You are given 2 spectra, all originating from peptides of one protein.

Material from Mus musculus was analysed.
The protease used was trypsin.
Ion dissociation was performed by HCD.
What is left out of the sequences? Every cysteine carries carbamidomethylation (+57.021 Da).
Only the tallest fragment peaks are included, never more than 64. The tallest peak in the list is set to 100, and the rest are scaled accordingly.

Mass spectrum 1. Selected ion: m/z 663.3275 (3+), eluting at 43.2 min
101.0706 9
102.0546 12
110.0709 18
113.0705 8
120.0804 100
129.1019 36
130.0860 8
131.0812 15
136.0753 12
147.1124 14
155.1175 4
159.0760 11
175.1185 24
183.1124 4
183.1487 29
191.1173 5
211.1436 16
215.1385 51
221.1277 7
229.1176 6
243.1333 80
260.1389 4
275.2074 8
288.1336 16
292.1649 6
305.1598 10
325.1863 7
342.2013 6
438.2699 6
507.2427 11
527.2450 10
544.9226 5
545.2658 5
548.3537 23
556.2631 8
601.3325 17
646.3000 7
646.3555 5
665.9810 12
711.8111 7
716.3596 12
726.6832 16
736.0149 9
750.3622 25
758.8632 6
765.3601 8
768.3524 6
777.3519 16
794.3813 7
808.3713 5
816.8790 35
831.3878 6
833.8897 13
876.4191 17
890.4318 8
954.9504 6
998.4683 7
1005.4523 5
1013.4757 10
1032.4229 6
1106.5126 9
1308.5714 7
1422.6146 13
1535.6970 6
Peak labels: y1 (147.1124), y2 (275.2074), y3 (438.2699), y4 (601.3325), y5 (716.3596), y6 (831.3878), y8 (1106.5126), y10 (1308.5714), y11 (1422.6146), y11++ (711.8111), y12 (1535.6970), y12++ (768.3524), y13++ (816.8790), y13+++ (544.9226), b2 (243.1333), y1-H2O (129.1019), y1-NH3 (130.0860), y13-NH3++ (808.3713), a2 (215.1385), IP-CO internal (183.1487), IP internal (211.1436), YK internal (292.1649), PLN internal (325.1863), PLNSD internal (527.2450), Imm-Q (101.0706), Imm-E (102.0546), Imm-F (120.0804), Imm-Y (136.0753)
Hits:
  LEIPLNSDFQDN[Deamidated]YYKK | very high, 99%

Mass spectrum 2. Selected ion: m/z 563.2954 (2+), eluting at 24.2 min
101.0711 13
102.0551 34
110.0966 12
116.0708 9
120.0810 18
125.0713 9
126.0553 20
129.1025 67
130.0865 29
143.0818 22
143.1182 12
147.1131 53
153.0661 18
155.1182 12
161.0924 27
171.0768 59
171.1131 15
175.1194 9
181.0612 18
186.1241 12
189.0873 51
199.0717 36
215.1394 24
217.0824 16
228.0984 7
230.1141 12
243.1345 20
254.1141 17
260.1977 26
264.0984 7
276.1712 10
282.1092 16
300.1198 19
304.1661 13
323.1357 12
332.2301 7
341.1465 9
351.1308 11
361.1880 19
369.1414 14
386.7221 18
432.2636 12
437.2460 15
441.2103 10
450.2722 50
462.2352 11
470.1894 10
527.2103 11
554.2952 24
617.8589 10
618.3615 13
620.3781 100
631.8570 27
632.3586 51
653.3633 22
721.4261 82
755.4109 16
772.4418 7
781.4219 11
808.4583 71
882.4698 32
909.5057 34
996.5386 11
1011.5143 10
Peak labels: y1 (147.1131), y2 (260.1977), y3 (450.2722), y5 (620.3781), y6 (721.4261), y7 (808.4583), y8 (909.5057), y9 (996.5386), b2 (217.0824), y1-H2O (129.1025), y1-NH3 (130.0865), y3-H2O (432.2636), b2-H2O (199.0717), b3-H2O (300.1198), a1 (102.0551), a2 (189.0873), GI-CO internal (143.1182), GI internal (171.1131), IW[Trp->Kynurenin]-CO internal (276.1712), IW[Trp->Kynurenin] internal (304.1661), GIW[Trp->Kynurenin] internal (361.1880), TGIW[Trp->Kynurenin] internal (462.2352)
Hits:
  ESTSTGIW[Trp->Kynurenin]LK | high, 90%

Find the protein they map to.
Macrophage colony-stimulating factor 1 receptor (Csf1r, P09581).

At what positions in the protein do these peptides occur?
ESTSTGIWLK (185-194), LEIPLNSDFQDNYYKK (244-259).

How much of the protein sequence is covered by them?
26 of 977 residues, which is 3%.